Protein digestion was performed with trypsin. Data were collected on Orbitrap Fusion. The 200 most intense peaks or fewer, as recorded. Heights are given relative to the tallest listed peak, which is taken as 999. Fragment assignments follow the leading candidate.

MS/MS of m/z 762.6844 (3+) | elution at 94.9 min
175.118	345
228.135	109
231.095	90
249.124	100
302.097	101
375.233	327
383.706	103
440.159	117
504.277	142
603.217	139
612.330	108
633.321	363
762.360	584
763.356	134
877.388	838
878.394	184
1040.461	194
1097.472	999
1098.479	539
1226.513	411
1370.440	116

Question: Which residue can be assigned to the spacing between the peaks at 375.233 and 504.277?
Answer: The difference is 129.044, which corresponds to glutamate (E), residue mass 129.043.

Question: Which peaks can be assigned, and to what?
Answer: 175.118: y1, 375.233: y3, 504.277: y4, 633.321: y5, 877.388: y7, 1040.461: y8, 1097.472: y9, 1226.513: y10, 228.135: b2, 612.330: b6, 231.095: internal TE, 878.394: y7 isotope, 1098.479: y9 isotope

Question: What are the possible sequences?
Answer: VQAELAATEFEGYDEEETVR
Assignment confidence: 99%
Lower-ranked matches: none close

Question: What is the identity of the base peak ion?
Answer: m/z 1097.472 is due to y9, that is, the last 9 residues (GYDEEETVR), charge 1+.

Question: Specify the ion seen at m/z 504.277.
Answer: The m/z 504.277 peak is y4, meaning the last 4 residues (ETVR), charge 1+.

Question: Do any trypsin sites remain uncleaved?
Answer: No, none.